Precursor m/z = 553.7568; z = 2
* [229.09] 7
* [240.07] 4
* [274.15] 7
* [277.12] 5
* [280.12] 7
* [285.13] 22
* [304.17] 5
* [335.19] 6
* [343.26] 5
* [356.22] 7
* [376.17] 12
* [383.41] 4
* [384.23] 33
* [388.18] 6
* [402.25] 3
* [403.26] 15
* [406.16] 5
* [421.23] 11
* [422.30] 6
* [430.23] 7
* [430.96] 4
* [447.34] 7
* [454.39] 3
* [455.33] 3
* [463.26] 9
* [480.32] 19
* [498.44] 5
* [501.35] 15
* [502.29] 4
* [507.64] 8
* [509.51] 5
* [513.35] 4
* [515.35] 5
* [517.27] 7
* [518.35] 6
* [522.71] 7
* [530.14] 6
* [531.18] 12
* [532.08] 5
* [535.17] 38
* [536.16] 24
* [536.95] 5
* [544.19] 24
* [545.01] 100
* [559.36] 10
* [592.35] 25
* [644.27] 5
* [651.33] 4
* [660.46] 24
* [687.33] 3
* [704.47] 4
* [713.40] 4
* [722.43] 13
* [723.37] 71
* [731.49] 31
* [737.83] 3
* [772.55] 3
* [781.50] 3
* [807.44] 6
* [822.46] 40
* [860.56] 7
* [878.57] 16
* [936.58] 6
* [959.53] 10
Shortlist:
- [Carbamidomethyl]-LNVMEQC[Carbamidomethyl]R (moderate)
Neutral mass: 1105.499 Da
Labelled peaks: 285.13 = b2, 335.19 = y2, 356.22 = a3, 384.23 = b3, 463.26 = y3, 515.35 = b4, 545.01 = precursor-H2O++, 592.35 = y4, 644.27 = b5, 723.37 = y5, 772.55 = b6, 822.46 = y6

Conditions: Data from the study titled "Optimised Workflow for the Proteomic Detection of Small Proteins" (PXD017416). Taxon: Bacillus subtilis subsp. subtilis str. 168. The protease used was trypsin. The fragments were produced by CID. Fragments were measured at unit resolution, so match them within 0.5 m/z.